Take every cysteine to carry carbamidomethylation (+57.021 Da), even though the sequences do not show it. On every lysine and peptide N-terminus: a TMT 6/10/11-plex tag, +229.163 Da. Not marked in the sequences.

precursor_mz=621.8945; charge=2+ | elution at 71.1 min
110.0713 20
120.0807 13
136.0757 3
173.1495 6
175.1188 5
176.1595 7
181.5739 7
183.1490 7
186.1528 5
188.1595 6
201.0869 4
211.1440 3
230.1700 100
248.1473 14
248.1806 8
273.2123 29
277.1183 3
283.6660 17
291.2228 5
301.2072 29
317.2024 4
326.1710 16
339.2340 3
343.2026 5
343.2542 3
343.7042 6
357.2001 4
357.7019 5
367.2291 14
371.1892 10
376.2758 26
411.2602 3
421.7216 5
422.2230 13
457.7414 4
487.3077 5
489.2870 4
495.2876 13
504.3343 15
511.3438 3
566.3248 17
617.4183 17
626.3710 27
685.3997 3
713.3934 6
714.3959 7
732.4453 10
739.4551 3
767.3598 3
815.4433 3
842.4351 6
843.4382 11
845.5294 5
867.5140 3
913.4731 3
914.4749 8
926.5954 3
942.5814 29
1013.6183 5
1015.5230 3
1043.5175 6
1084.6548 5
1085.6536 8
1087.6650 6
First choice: APLDIQK (confident)
Chemical formula: C51[13C]8H101N11[15N]2O15; Share of listed intensity explained: 49%; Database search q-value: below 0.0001; Order not fixed by the main ion series: none
Annotation:
m/z 230.1700: whole tag
m/z 273.2123: a1
m/z 301.2072: b1
m/z 326.1710: PLD internal
m/z 376.2758: y1
m/z 487.3077: y2-NH3
m/z 504.3343: y2
m/z 511.3438: b3
m/z 617.4183: y3
m/z 626.3710: b4
m/z 732.4453: y4
m/z 739.4551: b5
m/z 845.5294: y5
m/z 867.5140: b6
m/z 942.5814: y6

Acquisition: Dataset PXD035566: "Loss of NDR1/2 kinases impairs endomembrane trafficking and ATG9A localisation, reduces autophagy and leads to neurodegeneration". Species sampled: Mus musculus. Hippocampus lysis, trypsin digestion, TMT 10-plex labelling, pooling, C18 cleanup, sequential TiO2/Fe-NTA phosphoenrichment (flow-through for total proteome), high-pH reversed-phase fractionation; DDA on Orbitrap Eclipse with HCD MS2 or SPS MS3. Conditions of this sample: strain: C57BL/6J background; material: hippocampus; time: postnatal day 20; extract: total proteome (phospho-enrichment flow-through), high-pH reversed-phase fraction; tmt mix: 5 control and 5 Ndr1/2 double knockout hippocampi; fraction: high-pH fraction 4. Enzyme used for proteolysis: trypsin. Measured on Orbitrap Eclipse (HCD).